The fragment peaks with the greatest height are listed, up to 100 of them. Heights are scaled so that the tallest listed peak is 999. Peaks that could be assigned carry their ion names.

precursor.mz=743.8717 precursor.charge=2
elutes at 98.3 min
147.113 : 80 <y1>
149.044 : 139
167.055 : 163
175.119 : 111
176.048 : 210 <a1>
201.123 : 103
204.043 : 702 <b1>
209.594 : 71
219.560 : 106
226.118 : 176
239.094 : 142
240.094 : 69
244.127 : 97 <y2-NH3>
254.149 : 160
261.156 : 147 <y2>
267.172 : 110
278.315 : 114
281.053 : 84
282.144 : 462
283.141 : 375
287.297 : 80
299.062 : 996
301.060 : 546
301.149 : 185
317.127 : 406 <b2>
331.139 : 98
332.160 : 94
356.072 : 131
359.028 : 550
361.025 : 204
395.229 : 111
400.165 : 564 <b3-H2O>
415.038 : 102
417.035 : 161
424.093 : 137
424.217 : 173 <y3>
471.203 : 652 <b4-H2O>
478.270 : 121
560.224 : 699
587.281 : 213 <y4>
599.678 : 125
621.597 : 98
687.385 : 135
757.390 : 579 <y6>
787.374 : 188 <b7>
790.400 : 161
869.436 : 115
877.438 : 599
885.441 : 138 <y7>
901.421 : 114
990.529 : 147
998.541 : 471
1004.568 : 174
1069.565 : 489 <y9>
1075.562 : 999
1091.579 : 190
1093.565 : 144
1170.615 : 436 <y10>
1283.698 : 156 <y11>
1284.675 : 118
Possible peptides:
- [Carbamyl]-C[Carbamidomethyl]LTALQGLYYNK (99%)
Error: +0.2 ppm | Matched intensity: 34% | Bonds covered: 10 of 11 | Precursor neutral mass: 1485.729 Da

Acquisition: Sample source (organism): Homo sapiens. Experimental condition: strain: NB4; material: cells; medium: RPMI-1640; method: label-free nanoLC-MS/MS, Q Exactive, Top10 HCD. Enzymatic digestion was performed using trypsin. Fragmentation was carried out by HCD.